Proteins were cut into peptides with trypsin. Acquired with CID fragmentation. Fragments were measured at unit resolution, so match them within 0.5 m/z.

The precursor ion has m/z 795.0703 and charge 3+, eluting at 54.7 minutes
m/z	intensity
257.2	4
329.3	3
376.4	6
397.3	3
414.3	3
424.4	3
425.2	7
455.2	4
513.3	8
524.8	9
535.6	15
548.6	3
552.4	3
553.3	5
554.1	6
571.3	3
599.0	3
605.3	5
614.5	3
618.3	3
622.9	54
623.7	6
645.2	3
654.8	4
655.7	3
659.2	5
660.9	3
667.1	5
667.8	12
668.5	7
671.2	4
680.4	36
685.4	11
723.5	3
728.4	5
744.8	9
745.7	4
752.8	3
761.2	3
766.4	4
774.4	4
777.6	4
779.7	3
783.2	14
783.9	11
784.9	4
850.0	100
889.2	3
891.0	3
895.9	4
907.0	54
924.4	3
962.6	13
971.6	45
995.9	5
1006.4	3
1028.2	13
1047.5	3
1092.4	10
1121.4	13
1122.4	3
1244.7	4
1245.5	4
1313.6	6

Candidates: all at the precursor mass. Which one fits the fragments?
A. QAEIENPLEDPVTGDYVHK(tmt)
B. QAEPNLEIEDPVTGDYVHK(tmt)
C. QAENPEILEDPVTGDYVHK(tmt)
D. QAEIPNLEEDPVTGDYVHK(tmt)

A = QAEIENPLEDPVTGDYVHK(tmt).

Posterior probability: 99%
Ion assignments: 329.3 = b3, 376.4 = y1, 424.4 = b4-H2O, 524.8 = y7++, 553.3 = b5-H2O, 571.3 = b5, 622.9 = y9++, 680.4 = y10++, 685.4 = b6, 744.8 = y11++, 850.0 = y13++, 907.0 = y14++, 962.6 = y15-H2O++, 971.6 = y15++, 1028.2 = y16++, 1092.4 = y17++, 1244.7 = y9, 1245.5 = y9 M+1